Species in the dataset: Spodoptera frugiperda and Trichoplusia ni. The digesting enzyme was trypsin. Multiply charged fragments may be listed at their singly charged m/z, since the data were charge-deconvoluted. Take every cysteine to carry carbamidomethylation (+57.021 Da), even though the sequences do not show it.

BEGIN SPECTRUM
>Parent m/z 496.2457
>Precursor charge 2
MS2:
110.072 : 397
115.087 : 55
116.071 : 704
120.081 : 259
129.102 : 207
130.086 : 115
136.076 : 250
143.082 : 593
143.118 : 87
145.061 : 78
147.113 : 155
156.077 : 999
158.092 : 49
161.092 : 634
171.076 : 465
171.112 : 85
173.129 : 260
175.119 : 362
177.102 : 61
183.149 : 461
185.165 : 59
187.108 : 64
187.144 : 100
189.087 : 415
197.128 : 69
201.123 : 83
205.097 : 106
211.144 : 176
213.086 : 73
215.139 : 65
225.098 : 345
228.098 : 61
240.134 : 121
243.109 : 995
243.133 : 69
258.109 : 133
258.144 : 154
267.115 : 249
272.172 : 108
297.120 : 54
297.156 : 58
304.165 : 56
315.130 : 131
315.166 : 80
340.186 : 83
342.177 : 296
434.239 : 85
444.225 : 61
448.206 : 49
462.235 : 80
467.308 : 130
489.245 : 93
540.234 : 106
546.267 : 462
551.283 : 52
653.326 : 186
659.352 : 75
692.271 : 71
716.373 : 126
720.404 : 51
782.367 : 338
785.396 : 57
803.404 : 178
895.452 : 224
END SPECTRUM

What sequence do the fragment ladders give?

The precursor at m/z 496.2457 with charge 2+ has a neutral mass of 990.477 Da.

Starting from water plus a proton (19.018), the y series reads from the C-terminus:
y1 156.077: +137.059 = H
y2 243.109: +87.032 = S
y3 342.177: +99.068 = V
y4 489.245: +147.068 = F
y5 546.267: +57.022 = G
y6 659.352: +113.085 = L/I
y7 716.373: +57.021 = G
y8 803.404: +87.031 = S
From the last y ion to the whole peptide (MH+): 188.08 = a gap (could be G + M, or S + T, in either order)

Combined: {188.08}SGLGFVSH. These steps give only the mass of each gap. L stands for leucine or isoleucine, which have the same mass.

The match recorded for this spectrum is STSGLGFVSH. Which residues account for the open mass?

ST weighs 188.080, for the gap of 188.08.
Peptide mass: 990.477 Da (calculated).

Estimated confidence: high, 99%
Matched peaks:
156.077 → y1
243.109 → y2
161.092 → a2
171.076 → b2-H2O
546.267 → y5
189.087 → b2
110.072 → imm H
225.098 → y2-H2O
342.177 → y3
120.081 → imm F
803.404 → y8
258.144 → int SGL
258.109 → b3-H2O
315.130 → b4-H2O
716.373 → y7
240.134 → int SGL-H2O
205.097 → int GF
489.245 → y4
143.118 → int GL-CO
171.112 → int GL
315.166 → int SGLG
145.061 → int SG
659.352 → y6
187.108 → int VS
177.102 → int GF-CO
785.396 → y8-H2O
304.165 → int GFV